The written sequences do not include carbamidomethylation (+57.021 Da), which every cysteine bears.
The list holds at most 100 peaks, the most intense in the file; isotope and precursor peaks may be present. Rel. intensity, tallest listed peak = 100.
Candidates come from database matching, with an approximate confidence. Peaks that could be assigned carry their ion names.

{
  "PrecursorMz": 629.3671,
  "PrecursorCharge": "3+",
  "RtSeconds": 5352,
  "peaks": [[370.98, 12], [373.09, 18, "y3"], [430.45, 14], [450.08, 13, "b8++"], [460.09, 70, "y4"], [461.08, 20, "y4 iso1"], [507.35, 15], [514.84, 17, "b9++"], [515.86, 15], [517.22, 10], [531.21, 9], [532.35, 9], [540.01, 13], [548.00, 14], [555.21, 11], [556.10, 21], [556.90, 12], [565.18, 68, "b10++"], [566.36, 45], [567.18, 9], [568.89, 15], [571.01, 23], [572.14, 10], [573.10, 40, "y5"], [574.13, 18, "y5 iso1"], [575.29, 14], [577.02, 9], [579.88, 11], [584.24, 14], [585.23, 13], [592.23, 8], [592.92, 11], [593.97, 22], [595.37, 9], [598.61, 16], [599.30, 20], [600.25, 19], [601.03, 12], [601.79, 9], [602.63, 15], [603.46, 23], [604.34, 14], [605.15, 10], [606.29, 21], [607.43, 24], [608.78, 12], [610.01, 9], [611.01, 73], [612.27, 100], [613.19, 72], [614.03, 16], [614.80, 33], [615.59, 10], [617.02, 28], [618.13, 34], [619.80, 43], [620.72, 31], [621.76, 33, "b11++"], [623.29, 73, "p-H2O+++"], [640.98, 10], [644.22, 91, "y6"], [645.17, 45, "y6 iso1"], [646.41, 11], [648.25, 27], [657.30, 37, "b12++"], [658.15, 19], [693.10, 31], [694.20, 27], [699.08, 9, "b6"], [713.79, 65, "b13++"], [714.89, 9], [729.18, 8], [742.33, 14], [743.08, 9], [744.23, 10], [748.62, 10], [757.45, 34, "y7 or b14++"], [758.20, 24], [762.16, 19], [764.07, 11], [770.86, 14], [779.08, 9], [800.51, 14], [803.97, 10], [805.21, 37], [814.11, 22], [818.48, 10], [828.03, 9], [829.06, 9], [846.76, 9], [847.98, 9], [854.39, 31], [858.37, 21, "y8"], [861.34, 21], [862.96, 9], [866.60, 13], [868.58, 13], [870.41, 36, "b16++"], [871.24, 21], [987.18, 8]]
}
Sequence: KDLTLQEAETIALSILK
Probability: 99%
Mods: none
Calculated monoisotopic mass: 1885.0772 Da
Error: +1.2 ppm
Explained intensity: 32%
Bond coverage: 9 of 16
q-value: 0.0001
Neutral mass: 1885.079 Da
Stretches of unproven order: K1-Q6, E7-A8

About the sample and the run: Cleavage enzyme: trypsin. The method of fragmentation was CID. Low-resolution MS/MS; allow 0.5 m/z on fragment masses.